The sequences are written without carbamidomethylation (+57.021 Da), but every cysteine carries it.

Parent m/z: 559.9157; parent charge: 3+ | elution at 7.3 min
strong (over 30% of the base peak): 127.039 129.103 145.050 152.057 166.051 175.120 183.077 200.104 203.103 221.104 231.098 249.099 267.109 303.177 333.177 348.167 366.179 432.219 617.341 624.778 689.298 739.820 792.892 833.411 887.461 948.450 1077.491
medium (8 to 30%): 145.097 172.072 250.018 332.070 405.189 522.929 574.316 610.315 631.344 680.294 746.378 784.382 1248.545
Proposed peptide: AQTEGNEDSEGKEQR
Posterior probability: 99%
Modifications: none
Explained intensity: 53%
Bond coverage: 11 of 14
Order taken from the database: A1-Q2, G5-N6, G11-K12
Assigned peaks: 172.072 is int. GN; 175.120 is y1; 183.077 is b2-NH3; 200.104 is b2; 203.103 is int. TE-CO; 231.098 is int. TE; 303.177 is y2; 432.219 is y3; 617.341 is y5; 624.778 is y11++; 680.294 is y12-H2O++; 689.298 is y12++; 739.820 is y13++; 746.378 is y6; 833.411 is y7; 948.450 is y8; 1077.491 is y9; 1248.545 is y11

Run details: Source species: Homo sapiens. Sample conditions: material: subcutaneous abdominal adipose tissue; clinical group: morbid obesity; time: baseline (at surgery). Enzymatic digestion was performed using trypsin. Acquisition: HCD on Q Exactive HF.